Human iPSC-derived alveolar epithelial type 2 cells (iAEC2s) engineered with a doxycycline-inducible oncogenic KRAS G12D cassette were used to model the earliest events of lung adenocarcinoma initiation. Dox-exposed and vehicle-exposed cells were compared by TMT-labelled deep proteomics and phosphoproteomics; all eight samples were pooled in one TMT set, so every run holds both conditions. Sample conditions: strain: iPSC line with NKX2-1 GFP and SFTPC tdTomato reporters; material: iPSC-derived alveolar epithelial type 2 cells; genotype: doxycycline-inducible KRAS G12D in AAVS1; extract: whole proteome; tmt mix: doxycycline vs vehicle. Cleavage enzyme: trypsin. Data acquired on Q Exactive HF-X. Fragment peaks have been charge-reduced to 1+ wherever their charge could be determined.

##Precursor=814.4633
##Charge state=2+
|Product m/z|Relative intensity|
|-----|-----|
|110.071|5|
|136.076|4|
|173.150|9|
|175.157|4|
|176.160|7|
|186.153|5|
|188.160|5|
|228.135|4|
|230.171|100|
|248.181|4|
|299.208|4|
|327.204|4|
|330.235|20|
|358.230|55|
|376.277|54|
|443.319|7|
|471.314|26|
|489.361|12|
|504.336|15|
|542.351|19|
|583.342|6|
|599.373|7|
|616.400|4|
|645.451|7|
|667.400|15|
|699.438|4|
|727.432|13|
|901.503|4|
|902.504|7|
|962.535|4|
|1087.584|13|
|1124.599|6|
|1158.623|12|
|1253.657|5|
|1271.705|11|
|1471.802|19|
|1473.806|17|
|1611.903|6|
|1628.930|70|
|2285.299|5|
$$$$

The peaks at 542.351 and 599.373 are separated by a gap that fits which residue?
The separation is 57.022, consistent with glycine (G) at residue mass 57.021.

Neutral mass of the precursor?
1626.912 Da = 2 × (m/z − 1.00728).

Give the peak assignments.
376.277 -> y1 +K(tmt); 504.336 -> y2 +Q; 667.400 -> y3 +Y; 901.503 -> y5 +SF; 358.230 -> b1 +(tmt)-Q; 471.314 -> b2 +L; 542.351 -> b3 +A; 599.373 -> b4 +G; 727.432 -> b5 +Q; 1124.599 -> b8 +SFY; 330.235 -> a1; 443.319 -> a2; 699.438 -> a5; 136.076 -> immonium Y; 230.171 -> whole tag

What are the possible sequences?
(tmt)-QLAGQSFYQK(tmt) (prob. 99%)

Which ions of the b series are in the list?
b1, b2, b3, b4, b5 and b8.

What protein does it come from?
Filamin-binding LIM protein 1 (FBLIM1, Q8WUP2), residues 217 to 226.